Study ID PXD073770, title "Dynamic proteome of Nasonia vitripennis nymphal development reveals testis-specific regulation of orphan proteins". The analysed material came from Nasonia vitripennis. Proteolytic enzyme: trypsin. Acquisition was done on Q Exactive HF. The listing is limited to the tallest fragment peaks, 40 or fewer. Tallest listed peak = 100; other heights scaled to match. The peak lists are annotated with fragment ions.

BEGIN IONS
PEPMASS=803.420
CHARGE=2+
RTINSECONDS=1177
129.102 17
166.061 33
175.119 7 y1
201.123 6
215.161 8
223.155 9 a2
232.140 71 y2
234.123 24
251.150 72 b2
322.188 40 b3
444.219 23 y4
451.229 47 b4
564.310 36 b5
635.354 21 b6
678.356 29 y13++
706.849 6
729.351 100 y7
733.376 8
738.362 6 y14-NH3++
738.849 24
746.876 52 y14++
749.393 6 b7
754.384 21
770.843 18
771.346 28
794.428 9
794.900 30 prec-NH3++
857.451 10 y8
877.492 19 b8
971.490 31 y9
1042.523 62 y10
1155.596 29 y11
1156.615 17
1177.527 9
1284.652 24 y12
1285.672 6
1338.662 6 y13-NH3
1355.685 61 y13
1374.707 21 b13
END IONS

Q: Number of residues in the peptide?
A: Residues: 15.

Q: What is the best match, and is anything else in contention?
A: IHAEIANKPSTPDGR, probability 99%

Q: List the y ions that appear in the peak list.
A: y1, y2, y4, y7, y8, y9, y10, y11, y12, y13 and y14.

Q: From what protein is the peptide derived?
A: Apolipophorins (100120378, A0A7M7G5E8), residues 1955 to 1969.